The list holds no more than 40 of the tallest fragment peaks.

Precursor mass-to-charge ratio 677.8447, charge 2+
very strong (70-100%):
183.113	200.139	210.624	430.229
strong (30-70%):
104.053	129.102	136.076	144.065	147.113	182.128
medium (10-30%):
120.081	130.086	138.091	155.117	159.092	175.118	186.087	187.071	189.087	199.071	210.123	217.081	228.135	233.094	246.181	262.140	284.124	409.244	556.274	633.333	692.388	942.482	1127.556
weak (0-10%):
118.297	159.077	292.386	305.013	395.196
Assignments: 147.113 -> y1 +K | 246.181 -> y2 +V | 409.244 -> y3 +Y | 556.274 -> y4 +M[Oxidation] | 942.482 -> y7 +WTV | 1127.556 -> y9 +AN | 228.135 -> b2 +QV | 129.102 -> y1-H2O | 130.086 -> y1-NH3 | 210.123 -> b2-H2O | 200.139 -> a2 | 104.053 -> imm. M | 136.076 -> imm. Y | 159.092 -> imm. W
Putative peptide: QVANWTVM[Oxidation]YVK [almost certain]
Mods: oxidation on M8 | Calculated monoisotopic mass: 1353.6751 Da | Share of listed intensity explained: 41% | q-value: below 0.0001 | Protein: General stress protein 20U (dps, P80879) | Protein positions: 12-22 | Precursor neutral mass: 1353.675 Da | Order not shown by the fragments: Q1-V2, A3-N4, W5-V7

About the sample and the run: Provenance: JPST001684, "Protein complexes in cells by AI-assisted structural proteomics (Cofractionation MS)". Organism(s): Bacillus subtilis subsp. subtilis str. 168. Conditions of this sample: strain: 168. The peptides come from proteins digested with trypsin. The mass spectrometer was Q Exactive.